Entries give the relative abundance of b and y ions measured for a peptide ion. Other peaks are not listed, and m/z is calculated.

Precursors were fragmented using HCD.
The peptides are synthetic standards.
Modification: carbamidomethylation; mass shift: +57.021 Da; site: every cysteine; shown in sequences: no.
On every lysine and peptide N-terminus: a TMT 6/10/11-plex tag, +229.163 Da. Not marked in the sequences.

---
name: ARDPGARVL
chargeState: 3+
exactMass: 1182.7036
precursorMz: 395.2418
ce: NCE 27
mz: [132.102,229.158,231.170,286.671,301.207,306.695,363.708,387.271,399.227,458.309,515.330,612.383]
rel: [0.030,0.050,0.010,1.000,0.010,0.070,0.010,0.010,0.020,0.030,0.090,0.350]
ann: ["y(1)","b(2) 2+","y(2)","b(3) 2+","b(1)","y(6) 2+","b(5) 2+","y(3)","b(6) 2+","y(4)","y(5)","y(6)"]

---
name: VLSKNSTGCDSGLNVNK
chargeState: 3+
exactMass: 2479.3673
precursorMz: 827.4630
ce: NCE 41
mz: [329.239,376.276,442.323,443.810,490.319,500.831,529.355,544.347,589.387,703.430,760.911,804.427,816.514,832.938,873.536,960.568,1000.656,1292.647]
rel: [1.000,0.480,0.470,0.060,0.440,0.030,0.220,0.050,0.160,0.140,0.130,0.060,0.050,0.080,0.060,0.050,0.070,0.030]
ann: ["b(1)","y(1)","b(2)","b(4) 2+","y(2)","b(5) 2+","b(3)","b(6) 2+","y(3)","y(4)","b(10) 2+","b(11) 2+","y(5)","b(12) 2+","y(6)","y(7)","b(5)","y(10)"]

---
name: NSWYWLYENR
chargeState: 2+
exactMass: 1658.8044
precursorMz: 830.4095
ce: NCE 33
mz: [175.119,289.162,344.213,418.204,431.245,581.268,617.324,694.352,780.388,880.431,966.467,1043.495,1079.551,1229.574,1242.615,1316.606,1371.657,1485.700]
rel: [0.430,1.000,0.520,0.100,0.430,0.210,0.430,0.190,0.810,0.320,0.540,0.290,0.470,0.160,0.110,0.220,0.170,0.080]
ann: ["y(1)","y(2)","b(1)","y(3)","b(2)","y(4)","b(3)","y(5)","b(4)","y(6)","b(5)","y(7)","b(6)","y(8)","b(7)","y(9)","b(8)","b(9)"]

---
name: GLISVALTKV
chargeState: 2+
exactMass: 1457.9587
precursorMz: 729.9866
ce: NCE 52
mz: [287.192,400.276,475.344,513.360,576.392,600.392,689.476,699.460,760.513,770.497,859.581,883.581]
rel: [1.000,0.950,0.090,0.450,0.080,0.610,0.050,0.180,0.040,0.160,0.010,0.020]
ann: ["b(1)","b(2)","y(2)","b(3)","y(3)","b(4)","y(4)","b(5)","y(5)","b(6)","y(6)","b(7)"]

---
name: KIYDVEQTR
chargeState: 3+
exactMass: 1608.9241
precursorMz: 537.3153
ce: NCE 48
mz: [175.119,276.167,294.218,350.760,404.225,489.805,533.268,539.339,587.428,603.860,632.336,700.512,747.363,910.427,978.602,1023.511]
rel: [0.360,0.050,0.180,0.100,0.180,1.000,0.070,0.080,0.040,0.040,0.360,0.010,0.050,0.050,0.030,0.040]
ann: ["y(1)","y(2)","b(1) 2+","b(2) 2+","y(3)","b(4) 2+","y(4)","b(5) 2+","b(1)","b(6) 2+","y(5)","b(2)","y(6)","y(7)","b(4)","y(8)"]

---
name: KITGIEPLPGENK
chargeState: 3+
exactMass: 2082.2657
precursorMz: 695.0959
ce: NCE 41
mz: [294.218,350.760,376.276,387.221,401.284,429.794,486.336,490.319,550.858,587.428,599.384,619.361,655.926,676.383,700.512,773.435,801.560,858.581,886.520,971.665,983.572,1100.708,1112.615,1197.761,1310.845]
rel: [0.070,0.060,0.180,0.290,0.160,0.640,0.350,0.280,0.710,0.200,0.640,0.130,0.050,0.430,0.070,1.000,0.060,0.220,0.050,0.140,0.110,0.190,0.020,0.040,0.030]
ann: ["b(1) 2+","b(2) 2+","y(1)","y(5) 2+","b(3) 2+","b(4) 2+","b(5) 2+","y(2)","b(6) 2+","b(1)","b(7) 2+","y(3)","b(8) 2+","y(4)","b(2)","y(5)","b(3)","b(4)","y(6)","b(5)","y(7)","b(6)","y(8)","b(7)","b(8)"]

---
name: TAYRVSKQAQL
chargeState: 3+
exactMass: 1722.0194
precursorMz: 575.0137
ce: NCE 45
mz: [132.102,260.160,331.218,361.213,402.255,454.264,565.318,632.893,661.393,696.912,903.546,907.520,1002.615]
rel: [0.130,0.070,0.390,0.170,1.000,0.070,0.530,0.260,0.120,0.250,0.120,0.210,0.090]
ann: ["y(1)","y(2)","b(1)","b(4) 2+","b(2)","b(6) 2+","b(3)","b(7) 2+","y(9) 2+","y(10) 2+","y(6)","b(6)","y(7)"]

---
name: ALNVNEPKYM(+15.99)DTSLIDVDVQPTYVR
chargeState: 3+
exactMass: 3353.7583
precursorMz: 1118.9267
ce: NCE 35
mz: [175.119,274.187,301.207,414.291,437.251,528.334,538.298,627.403,635.351,662.903,741.446,744.435,763.410,817.952,862.478,870.488,875.466,925.990,967.541,969.506,977.505,1026.048,1076.573,1082.590,1140.103,1189.638,1191.600,1194.620,1243.146,1247.151,1304.684,1360.714,1417.769,1504.801,1605.848,1720.875]
rel: [0.333,0.053,0.579,0.404,0.070,0.526,0.018,0.298,0.421,0.316,0.298,0.211,0.175,0.035,1.000,0.614,0.140,0.035,0.035,0.070,0.193,0.070,0.631,0.035,0.070,0.035,0.316,0.035,0.035,0.053,0.193,0.018,0.088,0.105,0.228,0.035]
ann: ["y(1)","y(2)","b(1)","b(2)","y(3)","b(3)","y(4)","b(4)","y(5)","b(8) 2+","b(5)","b(9) 2+","y(6)","b(10) 2+","y(7)","b(6)","b(11) 2+","b(12) 2+","b(7)","b(13) 2+","y(8)","b(14) 2+","y(9)","b(15) 2+","b(16) 2+","b(17) 2+","y(10)","y(18) 2+","y(19) 2+","b(18) 2+","y(11)","b(20) 2+","y(12)","y(13)","y(14)","y(15)"]

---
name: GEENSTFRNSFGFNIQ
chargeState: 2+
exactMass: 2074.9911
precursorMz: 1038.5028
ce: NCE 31
mz: [147.076,260.160,287.192,374.203,416.234,545.277,575.788,632.810,659.320,676.326,725.362,746.352,749.860,778.371,847.399,851.905,895.411,908.926,926.437,965.468,994.468,1082.538,1150.569,1229.606,1264.612,1330.654,1351.644,1417.686,1498.712,1531.729,1660.771,1702.802]
rel: [0.060,0.040,0.040,0.020,0.110,0.130,0.050,0.070,0.080,0.040,0.010,0.050,0.060,0.080,0.060,0.150,0.050,1.000,0.020,0.580,0.070,0.040,0.040,0.040,0.020,0.040,0.020,0.060,0.020,0.070,0.040,0.030]
ann: ["y(1)","y(2)","b(1)","y(3)","b(2)","b(3)","b(8) 2+","b(9) 2+","b(4)","b(10) 2+","y(6)","b(5)","b(11) 2+","b(12) 2+","b(6)","b(13) 2+","y(15) 2+","b(14) 2+","y(8)","b(15) 2+","b(7)","y(9)","b(8)","y(10)","b(9)","y(11)","b(10)","y(12)","b(11)","y(13)","y(14)","b(13)"]

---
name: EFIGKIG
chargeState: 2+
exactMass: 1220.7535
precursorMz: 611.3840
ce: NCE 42
mz: [359.213,432.281,506.281,517.326,546.381,573.868,603.403,619.365,676.387,716.487,863.555]
rel: [1.000,0.050,0.910,0.300,0.180,0.070,0.680,0.460,0.250,0.290,0.250]
ann: ["b(1)","y(6) 2+","b(2)","b(5) 2+","y(3)","b(6) 2+","y(4)","b(3)","b(4)","y(5)","y(6)"]

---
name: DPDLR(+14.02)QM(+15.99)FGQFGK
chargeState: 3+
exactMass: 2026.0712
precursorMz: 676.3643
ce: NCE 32
mz: [345.197,376.276,420.742,433.297,456.761,484.772,530.278,557.277,558.289,580.366,594.308,631.824,660.334,670.361,679.366,708.424,724.364,735.908,765.446,841.948,912.514]
rel: [0.410,0.030,0.040,0.120,0.010,0.020,0.010,1.000,0.190,0.120,0.010,0.010,0.020,0.160,0.020,0.030,0.010,0.900,0.090,0.170,0.040]
ann: ["b(1)","y(1)","b(5) 2+","y(2)","y(6) 2+","b(6) 2+","y(7) 2+","b(3)","b(7) 2+","y(3)","y(8) 2+","b(8) 2+","b(9) 2+","b(4)","y(9) 2+","y(4)","b(10) 2+","y(10) 2+","y(5)","y(12) 2+","y(6)"]